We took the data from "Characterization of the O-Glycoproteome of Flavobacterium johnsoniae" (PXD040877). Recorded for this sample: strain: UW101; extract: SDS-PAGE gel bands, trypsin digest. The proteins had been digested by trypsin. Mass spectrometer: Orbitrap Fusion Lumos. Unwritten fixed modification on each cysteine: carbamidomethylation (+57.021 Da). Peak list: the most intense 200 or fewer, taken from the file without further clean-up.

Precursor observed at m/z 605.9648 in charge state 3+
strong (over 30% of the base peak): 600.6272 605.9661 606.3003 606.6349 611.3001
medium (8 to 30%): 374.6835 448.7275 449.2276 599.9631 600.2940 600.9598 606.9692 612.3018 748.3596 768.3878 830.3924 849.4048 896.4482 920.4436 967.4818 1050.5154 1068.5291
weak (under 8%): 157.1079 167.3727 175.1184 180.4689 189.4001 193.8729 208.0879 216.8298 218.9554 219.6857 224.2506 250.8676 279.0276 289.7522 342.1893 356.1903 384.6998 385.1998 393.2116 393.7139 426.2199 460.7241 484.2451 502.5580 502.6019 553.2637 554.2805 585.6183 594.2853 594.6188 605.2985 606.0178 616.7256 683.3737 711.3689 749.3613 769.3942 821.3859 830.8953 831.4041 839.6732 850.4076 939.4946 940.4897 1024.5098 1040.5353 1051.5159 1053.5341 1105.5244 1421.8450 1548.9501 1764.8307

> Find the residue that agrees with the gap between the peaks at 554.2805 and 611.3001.
The step is 57.0196; glycine (G) has residue mass 57.0215 and matches it.

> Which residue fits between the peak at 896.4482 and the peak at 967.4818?
The two peaks differ by 71.0336; this matches alanine (A), residue mass 71.0371.

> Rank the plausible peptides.
RHGFGGVGQATHGQHNR
Estimated confidence: very high

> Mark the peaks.
ion	m/z
y1	175.12
y3	426.22
y4	554.28
y5	611.30
y6	748.36
y6 2+	374.68
y7	849.40
y8	920.44
y8 2+	460.72
y10	1105.52
y10 2+	553.26
y16 2+	830.39
b7	711.37
b7 2+	356.19
b8	768.39
b8 2+	384.70
b9	896.45
b9 2+	448.73
b10	967.48
b10 2+	484.25
b11	1068.53
b16 2+	821.39
y1-H2O	157.11
b6-H2O	594.29
b11-H2O	1050.52
a7	683.37
a10	939.49
a11	1040.54
precursor-H2O 3+	599.96
precursor-NH3 3+	600.29
precursor 3+	605.97
b8 2+ isotope	385.20
b9 2+ isotope	449.23
precursor-NH3 3+ isotope	600.63
precursor-NH3 3+ 2nd isotope	600.96
precursor 3+ isotope	606.30
precursor 3+ 2nd isotope	606.63
precursor 3+ 3rd isotope	606.97
y5 isotope	612.30
y6 isotope	749.36
b8 isotope	769.39
y16 2+ isotope	830.90
y16 2+ 2nd isotope	831.40
y7 isotope	850.41
a10 isotope	940.49
b11-H2O isotope	1051.52

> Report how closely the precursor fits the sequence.
The error is -3.3 ppm relative to the theoretical m/z of 605.9668.

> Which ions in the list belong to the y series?
y1, y3, y4, y5, y6, y7, y8, y10 and y16.

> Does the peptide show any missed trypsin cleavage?
1, located after R1.